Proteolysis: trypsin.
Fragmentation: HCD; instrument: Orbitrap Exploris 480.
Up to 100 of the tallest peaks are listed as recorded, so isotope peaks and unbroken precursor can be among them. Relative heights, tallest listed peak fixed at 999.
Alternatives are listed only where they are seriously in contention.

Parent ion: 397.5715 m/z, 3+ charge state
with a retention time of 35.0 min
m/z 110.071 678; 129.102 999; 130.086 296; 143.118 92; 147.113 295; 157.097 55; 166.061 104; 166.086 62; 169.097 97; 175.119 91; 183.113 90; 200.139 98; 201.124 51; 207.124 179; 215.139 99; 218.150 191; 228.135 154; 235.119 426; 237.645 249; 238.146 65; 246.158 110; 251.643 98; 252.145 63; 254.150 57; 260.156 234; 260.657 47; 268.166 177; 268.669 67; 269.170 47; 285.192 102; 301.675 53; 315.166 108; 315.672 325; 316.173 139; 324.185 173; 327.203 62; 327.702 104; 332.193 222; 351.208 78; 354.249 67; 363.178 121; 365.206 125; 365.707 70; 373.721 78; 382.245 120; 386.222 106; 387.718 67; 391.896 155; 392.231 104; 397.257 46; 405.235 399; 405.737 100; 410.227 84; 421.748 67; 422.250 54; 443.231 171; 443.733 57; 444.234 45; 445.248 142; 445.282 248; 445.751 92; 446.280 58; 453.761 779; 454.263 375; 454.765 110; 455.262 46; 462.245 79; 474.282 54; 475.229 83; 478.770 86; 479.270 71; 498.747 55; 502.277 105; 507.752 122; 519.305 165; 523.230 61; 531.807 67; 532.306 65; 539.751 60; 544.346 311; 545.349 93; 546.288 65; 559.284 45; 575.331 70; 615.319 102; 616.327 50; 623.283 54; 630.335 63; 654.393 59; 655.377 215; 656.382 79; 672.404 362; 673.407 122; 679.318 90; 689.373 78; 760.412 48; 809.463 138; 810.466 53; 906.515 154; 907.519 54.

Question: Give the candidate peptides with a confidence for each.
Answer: KGVPHQVLNAK
Estimated confidence: 99%

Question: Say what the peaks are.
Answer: 110.071 [Imm-H]; 129.102 [y1-H2O]; 130.086 [y1-NH3]; 147.113 [y1]; 157.097 [int(GV)]; 169.097 [b2-NH3]; 183.113 [b4-NH3++]; 200.139 [y2-H2O]; 201.124 [y2-NH3]; 207.124 [int(PH-CO)]; 218.150 [y2]; 228.135 [int(QV)]; 235.119 [int(PH)]; 251.643 [b5-NH3++]; 252.145 [b5-NH3++ M+1]; 254.150 [int(GVP)]; 260.156 [b5++]; 260.657 [b5++ M+1]; 268.166 [b3-NH3]; 269.170 [b3-NH3 M+1]; 285.192 [b3]; 315.166 [y3-NH3]; 315.672 [b6-NH3++]; 316.173 [b6-NH3++ M+1]; 324.185 [b6++]; 327.203 [int(VLN)]; 332.193 [y3]; 354.249 [a4]; 363.178 [int(PHQ)]; 365.206 [b7-NH3++]; 365.707 [b7-NH3++ M+1]; 373.721 [b7++]; 382.245 [b4]; 391.896 [precursor-NH3+++]; 392.231 [precursor-NH3+++ M+1]; 405.235 [y7++]; 405.737 [y7++ M+1]; 421.748 [b8-NH3++]; 422.250 [b8-NH3++ M+1]; 445.248 [y8-NH3++]; 445.282 [y4]; 445.751 [y8-NH3++ M+1]; 453.761 [y8++]; 454.263 [y8++ M+1]; 454.765 [y8++ M+2]; 455.262 [int(QVLN)]; 462.245 [int(VPHQ)]; 478.770 [b9-NH3++]; 479.270 [b9-NH3++ M+1]; 502.277 [b5-NH3]; 519.305 [b5]; 531.807 [y10++]; 532.306 [y10++ M+1]; 544.346 [y5]; 545.349 [y5 M+1]; 575.331 [int(PHQVL)]; 630.335 [b6-NH3]; 655.377 [y6-NH3]; 656.382 [y6-NH3 M+1]; 672.404 [y6]; 673.407 [y6 M+1]; 689.373 [int(PHQVLN)]; 809.463 [y7]; 810.466 [y7 M+1]; 906.515 [y8]; 907.519 [y8 M+1]

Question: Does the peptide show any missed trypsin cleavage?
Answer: 1: after K1.

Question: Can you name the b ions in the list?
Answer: b3, b4, b5, b6 and b7.

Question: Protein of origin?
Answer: Protein translocase subunit SecA (secA, A0A857DLM9), residues 451 to 461.